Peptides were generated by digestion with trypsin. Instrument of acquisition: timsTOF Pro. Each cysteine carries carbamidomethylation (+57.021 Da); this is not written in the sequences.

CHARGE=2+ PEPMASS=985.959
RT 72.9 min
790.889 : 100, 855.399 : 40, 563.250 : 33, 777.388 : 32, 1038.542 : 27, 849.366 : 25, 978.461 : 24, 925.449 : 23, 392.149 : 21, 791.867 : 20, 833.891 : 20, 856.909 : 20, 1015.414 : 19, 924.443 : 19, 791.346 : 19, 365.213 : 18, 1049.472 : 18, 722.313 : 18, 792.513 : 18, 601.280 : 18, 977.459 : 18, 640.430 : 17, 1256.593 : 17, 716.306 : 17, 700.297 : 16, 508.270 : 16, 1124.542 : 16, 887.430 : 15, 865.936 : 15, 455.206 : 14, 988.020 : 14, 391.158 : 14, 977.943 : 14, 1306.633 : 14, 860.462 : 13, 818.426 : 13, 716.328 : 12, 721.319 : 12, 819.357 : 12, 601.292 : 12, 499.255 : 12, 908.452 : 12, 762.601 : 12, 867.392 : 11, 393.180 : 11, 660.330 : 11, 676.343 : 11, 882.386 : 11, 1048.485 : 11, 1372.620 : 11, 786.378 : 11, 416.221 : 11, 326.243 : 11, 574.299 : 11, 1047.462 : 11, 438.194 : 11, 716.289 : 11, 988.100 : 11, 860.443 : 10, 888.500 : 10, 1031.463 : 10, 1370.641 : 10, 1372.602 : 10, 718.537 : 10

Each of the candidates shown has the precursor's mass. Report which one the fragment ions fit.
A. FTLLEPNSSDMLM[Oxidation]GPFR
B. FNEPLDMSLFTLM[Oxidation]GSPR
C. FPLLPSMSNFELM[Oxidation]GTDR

Best fit: B
Matched b and y ion counts: 0 for A, 12 for B and 0 for C.

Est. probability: 99%
Ions assigned: 416.221 [y4], 563.250 [y5 +M[Oxidation]], 676.343 [y6 +L], 777.388 [y7 +T], 924.443 [y8 +F], 1370.641 [y12], 790.889 [y14 2+ +PL], 855.399 [y15 2+ +E], 391.158 [b3 +FNE], 601.292 [b5 +PL], 716.328 [b6 +D], 1047.462 [b9 +MSL], 499.255 [y5-CH4SO], 1306.633 [y12-CH4SO], 977.459 [p-NH3 2+]